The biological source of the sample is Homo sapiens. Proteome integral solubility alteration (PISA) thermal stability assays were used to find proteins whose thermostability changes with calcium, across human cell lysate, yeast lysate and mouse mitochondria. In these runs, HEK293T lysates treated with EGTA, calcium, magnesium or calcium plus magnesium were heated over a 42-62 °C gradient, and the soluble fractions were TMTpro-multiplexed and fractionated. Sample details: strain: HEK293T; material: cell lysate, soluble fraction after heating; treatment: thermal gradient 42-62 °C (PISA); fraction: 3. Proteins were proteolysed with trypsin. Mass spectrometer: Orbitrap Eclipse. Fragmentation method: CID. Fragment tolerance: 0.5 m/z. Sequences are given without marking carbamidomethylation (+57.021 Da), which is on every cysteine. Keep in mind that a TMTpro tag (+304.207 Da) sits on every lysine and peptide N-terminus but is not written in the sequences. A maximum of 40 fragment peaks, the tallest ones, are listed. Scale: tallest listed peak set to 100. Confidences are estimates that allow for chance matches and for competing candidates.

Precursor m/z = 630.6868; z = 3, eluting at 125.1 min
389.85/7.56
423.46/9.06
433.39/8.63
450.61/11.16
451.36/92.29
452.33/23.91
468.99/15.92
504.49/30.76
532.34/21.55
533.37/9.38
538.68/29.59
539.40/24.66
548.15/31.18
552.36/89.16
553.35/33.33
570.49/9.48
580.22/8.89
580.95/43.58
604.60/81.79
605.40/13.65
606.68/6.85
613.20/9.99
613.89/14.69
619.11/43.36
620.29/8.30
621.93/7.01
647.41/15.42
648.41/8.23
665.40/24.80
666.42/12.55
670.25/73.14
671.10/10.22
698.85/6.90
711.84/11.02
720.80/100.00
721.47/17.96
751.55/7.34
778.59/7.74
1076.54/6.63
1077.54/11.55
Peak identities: y1+ = 451.36; y1+ isotope = 452.33; b5++ or y6-H2O++ = 468.99; b6++ or a2+ = 504.49; b2+ = 532.34; b2+ isotope = 533.37; b7++ = 548.15; y2+ = 552.36; y2+ isotope = 553.35; b8-H2O++ = 604.60; b8++ = 613.20; y3-H2O+ = 647.41; y3-H2O+ isotope = 648.41; y3+ = 665.40; y3+ isotope = 666.42; b9++ = 670.25; b10++ = 720.80; y4-H2O+ = 778.59; b7-H2O+ = 1076.54
Likeliest peptide: QVPCFASMLTK, probability 99%
Mods: only the fixed ones
Molecular formula: C72[13C]14H142N16[15N]4O22S2
Matched intensity: 69%
Cleavages seen: 5 of 10
Protein match: Caspase-6 (CASP6, P55212)
Position in protein: 274-284